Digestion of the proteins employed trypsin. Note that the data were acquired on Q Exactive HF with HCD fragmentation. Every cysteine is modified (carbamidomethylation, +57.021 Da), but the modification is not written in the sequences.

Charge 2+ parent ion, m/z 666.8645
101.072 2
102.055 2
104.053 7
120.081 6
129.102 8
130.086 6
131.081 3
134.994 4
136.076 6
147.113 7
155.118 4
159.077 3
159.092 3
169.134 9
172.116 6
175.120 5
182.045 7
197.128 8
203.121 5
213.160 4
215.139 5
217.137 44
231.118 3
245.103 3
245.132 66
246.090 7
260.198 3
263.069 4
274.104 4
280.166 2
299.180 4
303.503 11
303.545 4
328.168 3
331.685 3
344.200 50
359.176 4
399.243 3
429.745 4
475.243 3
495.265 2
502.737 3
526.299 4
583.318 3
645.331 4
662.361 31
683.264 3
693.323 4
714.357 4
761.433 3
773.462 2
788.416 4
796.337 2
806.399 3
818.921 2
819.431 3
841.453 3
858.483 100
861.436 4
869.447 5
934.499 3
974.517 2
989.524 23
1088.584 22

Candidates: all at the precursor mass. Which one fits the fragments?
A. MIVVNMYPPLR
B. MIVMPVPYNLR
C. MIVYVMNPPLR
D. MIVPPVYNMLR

Answer B: MIVMPVPYNLR. Counting the matched b and y ions gives 6 for A, 12 for B, 6 for C and 6 for D.

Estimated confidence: 0.99
Assignments: 858.483 [y7], 245.132 [b2], 344.200 [b3], 217.137 [a2], 662.361 [y5], 989.524 [y8], 1088.584 [y9], 169.134 [internal PV-CO], 197.128 [internal PV], 104.053 [imm M], 136.076 [imm Y], 203.121 [internal VM-CO], 175.120 [y1], 213.160 [internal IV], 429.745 [y7 2+], 645.331 [y5-NH3], 328.168 [internal VMP], 761.433 [y6], 331.685 [y5 2+], 231.118 [internal VM], 475.243 [b4], 841.453 [y7-NH3], 495.265 [y8 2+]
Apparently also in the isolation window: MNILFMGPPGAGK (2+, m/z 666.84): 147.113 [y1], 246.090 [b2], 359.176 [b3], 526.299 [y6], 583.318 [y7], 714.357 [y8], 974.517 [y10]